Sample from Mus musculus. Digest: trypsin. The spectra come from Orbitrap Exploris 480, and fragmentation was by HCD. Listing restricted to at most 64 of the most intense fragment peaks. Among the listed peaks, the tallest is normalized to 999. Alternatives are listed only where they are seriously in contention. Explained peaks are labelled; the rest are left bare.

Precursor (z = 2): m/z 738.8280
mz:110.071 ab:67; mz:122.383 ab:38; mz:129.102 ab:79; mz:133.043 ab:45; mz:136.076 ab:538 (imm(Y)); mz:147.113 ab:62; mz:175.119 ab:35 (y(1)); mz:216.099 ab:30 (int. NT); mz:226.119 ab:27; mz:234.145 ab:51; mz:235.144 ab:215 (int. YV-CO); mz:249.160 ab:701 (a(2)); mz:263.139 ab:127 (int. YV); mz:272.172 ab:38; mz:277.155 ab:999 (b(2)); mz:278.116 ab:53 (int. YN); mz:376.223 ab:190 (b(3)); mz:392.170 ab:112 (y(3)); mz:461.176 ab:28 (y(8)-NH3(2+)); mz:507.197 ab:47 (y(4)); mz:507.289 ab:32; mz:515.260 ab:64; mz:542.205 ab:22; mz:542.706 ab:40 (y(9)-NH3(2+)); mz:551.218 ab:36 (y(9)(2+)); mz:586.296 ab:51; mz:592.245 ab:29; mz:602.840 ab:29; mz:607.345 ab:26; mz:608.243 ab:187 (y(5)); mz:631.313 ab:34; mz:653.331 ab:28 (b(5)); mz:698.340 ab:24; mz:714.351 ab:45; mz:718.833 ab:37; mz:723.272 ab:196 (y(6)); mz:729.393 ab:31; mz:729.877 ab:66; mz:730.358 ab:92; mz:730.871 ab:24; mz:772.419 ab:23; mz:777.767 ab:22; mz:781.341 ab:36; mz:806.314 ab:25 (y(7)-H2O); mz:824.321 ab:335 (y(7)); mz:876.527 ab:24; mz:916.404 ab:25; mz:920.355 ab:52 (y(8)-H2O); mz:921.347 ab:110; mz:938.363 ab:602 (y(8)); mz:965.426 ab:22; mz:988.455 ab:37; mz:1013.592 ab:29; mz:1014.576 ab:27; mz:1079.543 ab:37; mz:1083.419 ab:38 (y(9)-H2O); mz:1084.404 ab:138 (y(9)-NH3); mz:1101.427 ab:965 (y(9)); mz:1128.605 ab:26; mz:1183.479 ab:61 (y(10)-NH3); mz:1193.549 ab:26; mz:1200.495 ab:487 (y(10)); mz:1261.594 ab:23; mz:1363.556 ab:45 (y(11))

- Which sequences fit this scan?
  LYVYNTDTDNCR (99%)

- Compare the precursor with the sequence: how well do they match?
  Expected m/z 738.8248; deviation +4.3 ppm.